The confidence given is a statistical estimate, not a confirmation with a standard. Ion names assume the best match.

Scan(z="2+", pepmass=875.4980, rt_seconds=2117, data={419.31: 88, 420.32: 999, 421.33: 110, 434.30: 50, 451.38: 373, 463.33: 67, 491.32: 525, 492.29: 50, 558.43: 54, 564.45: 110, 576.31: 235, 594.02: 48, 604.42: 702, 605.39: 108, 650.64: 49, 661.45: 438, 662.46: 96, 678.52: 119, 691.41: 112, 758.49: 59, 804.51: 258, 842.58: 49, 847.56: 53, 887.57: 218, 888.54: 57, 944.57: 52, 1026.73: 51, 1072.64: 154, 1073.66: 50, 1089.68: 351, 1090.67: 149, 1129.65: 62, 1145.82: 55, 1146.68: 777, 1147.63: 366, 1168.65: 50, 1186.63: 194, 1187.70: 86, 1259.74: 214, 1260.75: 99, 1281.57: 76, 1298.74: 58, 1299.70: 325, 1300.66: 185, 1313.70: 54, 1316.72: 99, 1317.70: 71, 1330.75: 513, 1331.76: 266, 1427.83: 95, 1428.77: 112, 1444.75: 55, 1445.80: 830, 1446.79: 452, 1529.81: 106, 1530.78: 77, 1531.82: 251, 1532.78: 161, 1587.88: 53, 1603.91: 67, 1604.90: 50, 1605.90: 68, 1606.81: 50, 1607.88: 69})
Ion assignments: {"451.38": "y1", "564.45": "y2", "678.52": "y3", "1089.68": "y7", "1146.68": "y8", "1259.74": "y9", "1330.75": "y10", "420.32": "b1", "491.32": "b2", "604.42": "b3", "661.45": "b4", "758.49": "b5", "887.57": "b6", "944.57": "b7", "1072.64": "b8", "1186.63": "b9", "1299.70": "b10", "434.30": "y1-NH3", "1129.65": "y8-NH3", "1313.70": "y10-NH3", "1168.65": "b9-H2O", "463.33": "a2", "576.31": "a3", "421.33": "b1 13C", "492.29": "b2 13C", "605.39": "b3 13C", "662.46": "b4 13C", "888.54": "b6 13C", "1073.66": "b8 13C", "1090.67": "y7 13C", "1147.63": "y8 13C", "1187.70": "b9 13C", "1260.75": "y9 13C", "1300.66": "b10 13C", "1331.76": "y10 13C"}
Possible identities:
* (itraq8)-DALGPEGQNIK(itraq8) (confidence 99%)
Molecular formula: C62[13C]14H128N20[15N]2O24
Monoisotopic mass: 1748.9882 Da
Error: -3.9 ppm
Matched intensity: 70%
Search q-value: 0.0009
Protein match: Pyruvate kinase PKLR (Pklr, P12928)
Residues: 299-309
Stretches of unproven order: none

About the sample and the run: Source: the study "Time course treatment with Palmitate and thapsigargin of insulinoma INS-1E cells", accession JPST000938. Material from Rattus rattus was analysed. Sample details: material: INS-1E insulinoma cells; strain: INS-1E. Protease used: trypsin. Which instrument and fragmentation? LTQ Orbitrap Velos and CID. Fragment m/z values are accurate only to about 0.5.